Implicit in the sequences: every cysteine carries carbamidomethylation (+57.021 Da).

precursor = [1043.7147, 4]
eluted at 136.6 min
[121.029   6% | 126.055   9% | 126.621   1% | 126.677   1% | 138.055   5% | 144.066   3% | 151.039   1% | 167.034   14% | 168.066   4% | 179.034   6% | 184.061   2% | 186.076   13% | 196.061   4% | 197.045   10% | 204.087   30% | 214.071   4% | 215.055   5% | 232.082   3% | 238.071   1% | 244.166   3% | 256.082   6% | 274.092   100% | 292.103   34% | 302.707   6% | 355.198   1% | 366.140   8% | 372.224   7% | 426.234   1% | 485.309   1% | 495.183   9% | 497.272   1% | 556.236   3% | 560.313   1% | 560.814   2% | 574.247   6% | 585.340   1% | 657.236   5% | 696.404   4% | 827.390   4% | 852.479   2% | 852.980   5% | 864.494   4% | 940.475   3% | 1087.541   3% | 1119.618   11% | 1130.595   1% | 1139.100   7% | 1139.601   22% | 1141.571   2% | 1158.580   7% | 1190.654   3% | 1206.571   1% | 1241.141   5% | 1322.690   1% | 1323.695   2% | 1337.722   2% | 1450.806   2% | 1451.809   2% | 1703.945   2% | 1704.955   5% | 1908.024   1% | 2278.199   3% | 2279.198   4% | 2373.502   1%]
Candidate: no reliable match
Neutral mass: 4170.830 Da

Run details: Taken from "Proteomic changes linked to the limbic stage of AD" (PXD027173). The sample under study is from Homo sapiens. Sample details: material: brain tissue, hippocampal formation; clinical group: Alzheimer's disease (Braak stage III-IV); extract: Fe(III)-IMAC phosphopeptide enrichment. Enzyme used for proteolysis: trypsin. MS2 spectra: HCD, acquired on Q Exactive HF.